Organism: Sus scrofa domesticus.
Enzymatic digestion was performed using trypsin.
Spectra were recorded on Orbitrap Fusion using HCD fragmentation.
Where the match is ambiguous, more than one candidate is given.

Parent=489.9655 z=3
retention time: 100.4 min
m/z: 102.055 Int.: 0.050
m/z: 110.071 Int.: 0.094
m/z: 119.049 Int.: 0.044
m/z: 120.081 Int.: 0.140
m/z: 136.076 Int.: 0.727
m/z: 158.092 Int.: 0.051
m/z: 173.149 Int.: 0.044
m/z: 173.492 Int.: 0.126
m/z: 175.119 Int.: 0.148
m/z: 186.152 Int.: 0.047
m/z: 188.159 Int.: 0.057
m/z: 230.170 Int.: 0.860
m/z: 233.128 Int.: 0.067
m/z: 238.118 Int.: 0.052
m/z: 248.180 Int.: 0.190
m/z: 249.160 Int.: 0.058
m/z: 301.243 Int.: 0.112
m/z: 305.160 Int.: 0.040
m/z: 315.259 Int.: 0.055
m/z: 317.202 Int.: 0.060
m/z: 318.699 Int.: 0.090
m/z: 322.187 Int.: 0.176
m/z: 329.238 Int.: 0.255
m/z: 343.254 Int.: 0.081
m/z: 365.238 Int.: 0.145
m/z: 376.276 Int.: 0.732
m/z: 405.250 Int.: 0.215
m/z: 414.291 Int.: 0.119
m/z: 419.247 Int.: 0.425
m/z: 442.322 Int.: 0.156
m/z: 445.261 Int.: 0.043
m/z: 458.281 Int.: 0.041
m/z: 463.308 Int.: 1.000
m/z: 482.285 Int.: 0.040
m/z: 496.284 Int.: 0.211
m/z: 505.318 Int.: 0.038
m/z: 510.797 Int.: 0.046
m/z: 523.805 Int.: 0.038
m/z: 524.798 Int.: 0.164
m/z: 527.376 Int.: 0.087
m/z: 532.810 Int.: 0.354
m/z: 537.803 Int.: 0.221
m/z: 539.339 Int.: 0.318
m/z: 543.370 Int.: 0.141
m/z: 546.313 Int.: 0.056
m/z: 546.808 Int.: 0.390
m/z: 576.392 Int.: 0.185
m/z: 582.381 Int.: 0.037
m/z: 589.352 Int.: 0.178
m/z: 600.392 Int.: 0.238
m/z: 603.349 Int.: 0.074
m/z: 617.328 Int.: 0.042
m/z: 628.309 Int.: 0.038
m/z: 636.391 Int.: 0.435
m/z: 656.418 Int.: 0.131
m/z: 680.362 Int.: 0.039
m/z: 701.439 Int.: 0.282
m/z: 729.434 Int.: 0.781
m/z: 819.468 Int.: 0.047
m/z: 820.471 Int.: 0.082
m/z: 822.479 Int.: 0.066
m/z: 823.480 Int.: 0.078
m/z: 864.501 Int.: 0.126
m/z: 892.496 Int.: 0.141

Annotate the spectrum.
{"102.055": "Imm-E", "136.076": "Imm-Y", "230.170": "whole tag", "301.243": "a1", "329.238": "b1", "376.276": "y1", "442.322": "b2", "463.308": "y2", "543.370": "b3", "576.392": "y3", "582.381": "b4-H2O", "600.392": "b4", "701.439": "a5", "729.434": "b5", "864.501": "a6", "892.496": "b6"}

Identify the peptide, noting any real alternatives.
[TMT6plex]-VLTGEYISK[TMT6plex] (secure, 99%)

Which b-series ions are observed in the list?
b1, b2, b3, b4, b5 and b6.

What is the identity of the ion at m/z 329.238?
The peak at m/z 329.238 is assigned to b1, which represents the first residue (V), charge 1+.

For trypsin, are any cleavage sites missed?
Missed cleavages: none.